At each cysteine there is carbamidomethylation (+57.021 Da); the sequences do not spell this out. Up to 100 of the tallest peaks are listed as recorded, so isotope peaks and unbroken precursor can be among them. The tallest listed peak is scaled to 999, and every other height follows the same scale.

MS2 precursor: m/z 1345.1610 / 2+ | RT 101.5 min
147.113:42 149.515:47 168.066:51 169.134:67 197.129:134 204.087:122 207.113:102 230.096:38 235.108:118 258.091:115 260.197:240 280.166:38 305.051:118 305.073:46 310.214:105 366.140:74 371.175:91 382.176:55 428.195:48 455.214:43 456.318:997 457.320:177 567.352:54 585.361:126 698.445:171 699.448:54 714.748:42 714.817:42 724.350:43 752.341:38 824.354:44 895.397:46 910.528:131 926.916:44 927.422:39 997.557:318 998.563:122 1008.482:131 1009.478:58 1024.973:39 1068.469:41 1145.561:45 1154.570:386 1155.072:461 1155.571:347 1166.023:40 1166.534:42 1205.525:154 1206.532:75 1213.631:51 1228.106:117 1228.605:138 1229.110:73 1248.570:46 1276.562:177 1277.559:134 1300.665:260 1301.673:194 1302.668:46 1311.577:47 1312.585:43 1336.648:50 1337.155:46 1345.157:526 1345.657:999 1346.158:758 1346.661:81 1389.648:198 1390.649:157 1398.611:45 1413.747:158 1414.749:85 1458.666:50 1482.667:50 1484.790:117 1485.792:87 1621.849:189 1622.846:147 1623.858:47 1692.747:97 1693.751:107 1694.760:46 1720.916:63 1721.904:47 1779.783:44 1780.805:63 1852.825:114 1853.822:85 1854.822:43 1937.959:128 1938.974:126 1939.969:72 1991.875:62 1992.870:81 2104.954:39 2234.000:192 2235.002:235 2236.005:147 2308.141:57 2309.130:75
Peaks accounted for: 147.113 (y(1)+); 260.197 (y(2)+); 456.318 (y(4)+); 585.361 (y(5)+); 698.445 (y(6)+); 910.528 (y(8)+); 997.557 (y(9)+); 1213.631 (y(11)+); 1300.665 (y(12)+); 1413.747 (y(13)+); 1484.790 (y(14)+); 1621.849 (y(15)+); 1720.916 (y(16)+); 1937.959 (y(18)+); 2308.141 (y(21)+); 1154.570 (y(21)++); 1228.106 (y(22)++); 235.108 (b(2)+); 382.176 (b(3)+); 752.341 (b(6)+); 1068.469 (b(9)+); 1205.525 (b(10)+); 1276.562 (b(11)+); 1389.648 (b(12)+); 1692.747 (b(15)+); 1779.783 (b(16)+); 1991.875 (b(18)+); 2104.954 (b(19)+); 2234.000 (b(20)+); 1166.023 (b(21)++); 567.352 (y(5)-H2O+); 1145.561 (y(21)-H2O++); 1458.666 (b(13)-H2O+); 207.113 (a(2)+); 724.350 (a(6)+); 1248.570 (a(11)+); 1336.648 (prec-NH3++); 1345.157 (prec++); 169.134 (internal PV-CO); 197.129 (internal PV); 230.096 (internal PC-CO); 258.091 (internal PC); 310.214 (internal PVL); 371.175 (internal PCI); 428.195 (internal PCIG); 455.214 (internal PDLE); 457.320 (y(4)+ 13C); 699.448 (y(6)+ 13C); 998.563 (y(9)+ 13C); 1155.072 (y(21)++ 13C); 1155.571 (y(21)++ 13C2); 1166.534 (b(21)++ 13C); 1206.532 (b(10)+ 13C); 1228.605 (y(22)++ 13C); 1229.110 (y(22)++ 13C2); 1277.559 (b(11)+ 13C); 1301.673 (y(12)+ 13C); 1302.668 (y(12)+ 13C2); 1337.155 (prec-NH3++ 13C); 1345.657 (prec++ 13C); 1346.158 (prec++ 13C2); 1346.661 (prec++ 13C3); 1390.649 (b(12)+ 13C); 1414.749 (y(13)+ 13C); 1485.792 (y(14)+ 13C); 1622.846 (y(15)+ 13C); 1623.858 (y(15)+ 13C2); 1693.751 (b(15)+ 13C); 1694.760 (b(15)+ 13C2); 1938.974 (y(18)+ 13C); 1939.969 (y(18)+ 13C2); 1992.870 (b(18)+ 13C); 2235.002 (b(20)+ 13C); 2236.005 (b(20)+ 13C2); 2309.130 (y(21)+ 13C)
Candidate: AYFPCIGCVHAISTDSPDLEPVLK, probability 99%
Mods: only the fixed ones
Elemental formula: C120H185N29O37S2
Precursor mass error: +5.5 ppm
Matched intensity: 88%
Cleavages seen: 17 of 23
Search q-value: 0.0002

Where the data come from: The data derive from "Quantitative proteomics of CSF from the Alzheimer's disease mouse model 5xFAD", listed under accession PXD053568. The sample was prepared from Mus musculus. The proteins underwent trypsin digestion. Fragmentation was carried out by HCD, with Q Exactive HF as the instrument.